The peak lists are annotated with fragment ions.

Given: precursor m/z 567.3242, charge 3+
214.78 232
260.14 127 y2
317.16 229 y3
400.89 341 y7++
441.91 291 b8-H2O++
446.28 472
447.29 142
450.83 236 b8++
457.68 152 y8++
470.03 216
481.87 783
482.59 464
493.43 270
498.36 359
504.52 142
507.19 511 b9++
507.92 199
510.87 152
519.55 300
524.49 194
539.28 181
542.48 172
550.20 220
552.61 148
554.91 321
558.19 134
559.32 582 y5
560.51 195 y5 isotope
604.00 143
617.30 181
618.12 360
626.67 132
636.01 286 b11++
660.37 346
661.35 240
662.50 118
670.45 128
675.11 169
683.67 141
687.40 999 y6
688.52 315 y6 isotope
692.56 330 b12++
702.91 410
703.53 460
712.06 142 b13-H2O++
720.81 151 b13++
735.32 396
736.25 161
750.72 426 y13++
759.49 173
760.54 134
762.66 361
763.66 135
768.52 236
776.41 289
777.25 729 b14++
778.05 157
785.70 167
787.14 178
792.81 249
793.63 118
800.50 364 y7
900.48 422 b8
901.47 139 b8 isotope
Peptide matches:
1. TVDRDLSLIQELGLK - confident
PTMs: none | Chemical formula: C74H130N20O25 | Calculated monoisotopic mass: 1698.9516 Da | Precursor error: -0.5 ppm | Matched intensity: 39% | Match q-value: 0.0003 | Source protein: persulfide dioxygenase (KIW84_010084, A0A9D5BDS5) | Protein's organism: Pisum sativum

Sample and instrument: Biological source: Lathyrus oleraceus. Sample details: strain: k-3358 (low responsive); material: root; treatment: non-inoculated control; time: 4 weeks growth; medium: non-sterile soil. The proteins had been digested by trypsin. Instrument: LTQ Orbitrap (fragmentation by CID). Fragments were measured at unit resolution, so match them within 0.5 m/z.